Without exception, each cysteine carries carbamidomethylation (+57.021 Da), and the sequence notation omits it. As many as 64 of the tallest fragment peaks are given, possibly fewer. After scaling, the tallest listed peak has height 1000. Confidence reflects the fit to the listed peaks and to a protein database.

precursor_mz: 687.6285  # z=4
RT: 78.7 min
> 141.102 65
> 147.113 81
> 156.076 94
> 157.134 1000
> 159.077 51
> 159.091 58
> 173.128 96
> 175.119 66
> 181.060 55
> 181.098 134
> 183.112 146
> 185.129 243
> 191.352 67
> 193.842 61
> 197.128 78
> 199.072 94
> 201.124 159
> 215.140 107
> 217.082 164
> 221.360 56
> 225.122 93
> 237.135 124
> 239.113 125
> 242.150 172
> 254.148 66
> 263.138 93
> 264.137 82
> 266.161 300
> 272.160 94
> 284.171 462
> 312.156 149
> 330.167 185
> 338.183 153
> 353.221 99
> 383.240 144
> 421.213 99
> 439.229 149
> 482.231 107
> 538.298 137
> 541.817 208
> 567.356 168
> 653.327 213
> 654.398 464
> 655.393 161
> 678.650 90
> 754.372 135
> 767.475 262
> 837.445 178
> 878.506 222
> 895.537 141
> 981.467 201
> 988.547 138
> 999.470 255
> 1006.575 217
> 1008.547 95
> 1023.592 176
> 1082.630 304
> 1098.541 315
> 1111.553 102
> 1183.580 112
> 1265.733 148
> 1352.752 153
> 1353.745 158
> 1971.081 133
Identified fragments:
- 147.113: y1
- 284.171: y2
- 383.240: y3
- 567.356: y5
- 654.398: y6
- 767.475: y7
- 895.537: y8
- 1023.592: y9
- 1265.733: y11
- 1352.752: y12
- 185.129: b2
- 837.445: b8
- 266.161: y2-H2O
- 878.506: y8-NH3
- 1006.575: y9-NH3
- 157.134: a2
- 254.148: LSA-H2O internal
- 272.160: LSA internal
- 312.156: LSE-H2O internal
- 330.167: LSE internal
- 338.183: VTH internal
- 439.229: TVTH internal
- 1353.745: y12 isotope
Call: AITVTHVDTSTGVLSELQQLSALVHK (prob. 99%)
Matched intensity: 51%
From protein: alanine--glyoxylate transaminase (MMYC01_208242, A0A175VRX9)
Location: 213-238
Order not fixed by the main ion series: A1-I2, T3-D8, T9-L14, E16-L17, A22-L23

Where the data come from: Organism: Madurella mycetomatis. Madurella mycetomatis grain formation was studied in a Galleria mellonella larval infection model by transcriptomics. Digest: trypsin. MS instrument: Q Exactive | fragmentation: HCD.